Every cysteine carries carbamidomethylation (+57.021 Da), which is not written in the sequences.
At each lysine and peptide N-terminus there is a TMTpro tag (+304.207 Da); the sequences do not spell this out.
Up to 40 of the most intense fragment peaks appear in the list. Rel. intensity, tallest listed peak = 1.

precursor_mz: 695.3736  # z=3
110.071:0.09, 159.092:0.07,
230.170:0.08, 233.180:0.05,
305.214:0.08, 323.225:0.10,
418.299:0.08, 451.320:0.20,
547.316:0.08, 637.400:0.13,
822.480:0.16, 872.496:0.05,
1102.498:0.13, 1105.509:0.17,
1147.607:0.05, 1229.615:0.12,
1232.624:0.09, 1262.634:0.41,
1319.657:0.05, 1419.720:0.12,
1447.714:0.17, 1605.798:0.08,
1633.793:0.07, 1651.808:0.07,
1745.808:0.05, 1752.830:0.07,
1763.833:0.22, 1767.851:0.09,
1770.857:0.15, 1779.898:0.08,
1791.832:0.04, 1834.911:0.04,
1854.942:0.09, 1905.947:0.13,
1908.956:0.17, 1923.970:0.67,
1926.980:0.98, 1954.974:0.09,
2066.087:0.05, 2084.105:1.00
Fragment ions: {"y1": 451.320, "y2": 637.400, "y4": 822.480, "b1": 418.299, "b6": 1147.607, "b7": 1262.634, "b8": 1319.657, "b9": 1447.714, "b10": 1633.793, "b4-NH3": 872.496, "a9": 1419.720, "a10": 1605.798, "p": 2084.105, "imm(W)": 159.092, "tag ion": 305.214}
Assignment: LWREEEDGQWK (0.99)
Elemental formula: C82[13C]14H144N20[15N]4O27 | Monoisotopic mass: 2083.0984 Da | Cleavages seen: 6 of 10 | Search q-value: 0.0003 | Stretches of unproven order: W2-E6

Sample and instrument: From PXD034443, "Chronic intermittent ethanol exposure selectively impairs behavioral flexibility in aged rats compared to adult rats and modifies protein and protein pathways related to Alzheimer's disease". The sample derives from Rattus norvegicus. The sample: material: hippocampus; time: aged (70 weeks old at start); tmt mix: ethanol gavage and water gavage rats; fraction: 2. Enzyme: trypsin. Instrument for these spectra: Q Exactive HF.